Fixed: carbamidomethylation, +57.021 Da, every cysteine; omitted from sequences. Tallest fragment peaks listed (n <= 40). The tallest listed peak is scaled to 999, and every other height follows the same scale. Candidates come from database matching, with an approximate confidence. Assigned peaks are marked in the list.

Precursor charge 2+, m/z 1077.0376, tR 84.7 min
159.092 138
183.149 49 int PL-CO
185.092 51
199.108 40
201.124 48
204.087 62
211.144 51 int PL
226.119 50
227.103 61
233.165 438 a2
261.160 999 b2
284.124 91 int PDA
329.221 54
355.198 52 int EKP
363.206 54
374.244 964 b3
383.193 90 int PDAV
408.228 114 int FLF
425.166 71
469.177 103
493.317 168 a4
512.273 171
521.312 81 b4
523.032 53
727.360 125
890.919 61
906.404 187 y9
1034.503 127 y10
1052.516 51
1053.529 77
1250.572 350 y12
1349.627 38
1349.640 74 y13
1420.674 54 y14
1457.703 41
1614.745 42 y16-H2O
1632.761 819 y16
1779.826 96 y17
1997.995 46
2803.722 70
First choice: LFLFPDAVSEKPLDGTTSTD (high, 90%)
Modifications: none
Bonds covered: 8 of 19
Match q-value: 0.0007

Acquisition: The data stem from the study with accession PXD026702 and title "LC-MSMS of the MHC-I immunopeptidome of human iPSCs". Organism: Homo sapiens. The sample: strain: Fibro-iPSC; material: cells; treatment: untreated; extract: MHC class I immunoprecipitation (W6/32). Peptides analyzed as is, no protease digest. Mass spectrometer used: Q Exactive HF.